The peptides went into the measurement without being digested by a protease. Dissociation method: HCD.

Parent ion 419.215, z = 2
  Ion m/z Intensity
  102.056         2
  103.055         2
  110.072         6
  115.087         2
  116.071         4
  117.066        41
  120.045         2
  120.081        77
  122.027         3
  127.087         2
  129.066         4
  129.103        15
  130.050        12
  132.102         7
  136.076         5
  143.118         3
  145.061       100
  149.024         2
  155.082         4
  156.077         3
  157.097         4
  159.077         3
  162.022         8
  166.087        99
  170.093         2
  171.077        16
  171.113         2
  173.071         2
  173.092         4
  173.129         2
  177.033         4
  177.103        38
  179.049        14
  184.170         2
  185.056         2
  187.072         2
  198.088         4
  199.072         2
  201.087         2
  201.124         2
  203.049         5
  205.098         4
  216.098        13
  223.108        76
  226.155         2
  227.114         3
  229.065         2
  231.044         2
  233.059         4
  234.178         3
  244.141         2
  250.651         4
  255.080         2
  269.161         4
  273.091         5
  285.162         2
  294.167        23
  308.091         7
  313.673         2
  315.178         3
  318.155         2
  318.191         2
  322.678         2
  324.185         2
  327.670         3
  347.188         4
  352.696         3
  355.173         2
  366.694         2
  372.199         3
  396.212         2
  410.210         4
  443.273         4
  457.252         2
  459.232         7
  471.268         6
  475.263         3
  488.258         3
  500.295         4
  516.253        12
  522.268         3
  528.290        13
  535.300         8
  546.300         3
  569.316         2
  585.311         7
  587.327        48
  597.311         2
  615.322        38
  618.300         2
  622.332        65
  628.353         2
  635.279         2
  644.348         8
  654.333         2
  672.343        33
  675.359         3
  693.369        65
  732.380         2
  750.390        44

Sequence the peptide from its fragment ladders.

At charge 2+, a precursor m/z of 419.215 gives a neutral mass of 836.415 Da.

y series, read from the C-terminus, starting from water plus a proton (19.018):
y1 166.087: +147.069 = F
y2 223.108: +57.021 = G
y 535.300: +312.192 = maybe R + R
y 622.332: +87.032 = S
y 693.369: +71.037 = A
y 750.390: +57.021 = G
Step from the final y ion to the whole peptide (MH+): 87.03 = S

b series, N-terminal end first, starting from the mass of a proton (1.007):
b2 145.061: +144.054 = maybe G + S; order not shown
b3 216.098: +71.037 = A
b5 459.232: +243.134 = maybe D + K, or R + S; order not shown
b6 516.253: +57.021 = G
b7 615.322: +99.069 = V
b8 672.343: +57.021 = G
Remaining mass between the last b ion and MH+ - H2O: 147.07 = F

From b 459.232, y 535.300 and the neutral mass: 156.10 = R

The matching peptide is SGASRGVGF; 836.414 Da is its calculated mass.

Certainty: confident, 99%
Ion assignments: y1 +F (166.09), y2 +G (223.11), y5 +RGV (535.30), y6 +S (622.33), y7 +A (693.37), y7²⁺ (347.19), y8 +G (750.39), b2 +SG (145.06), b3 +A (216.10), b5 +SR (459.23), b6 +G (516.25), b7 +V (615.32), b8 +G (672.34), y2-H2O (205.10), y7-H2O (675.36), y8-H2O (732.38), y8-H2O²⁺ (366.69), b3-H2O (198.09), b7-H2O (597.31), b8-H2O (654.33), b8-H2O²⁺ (327.67), a2 (117.07), a6 (488.26), a7 (587.33), a8 (644.35), p-H2O²⁺ (410.21), internal GA (129.07), internal GV-CO (129.10), internal GV (157.10), internal AS (159.08), internal SR (244.14), internal ASR (315.18), internal GASR (372.20), F immonium (120.08)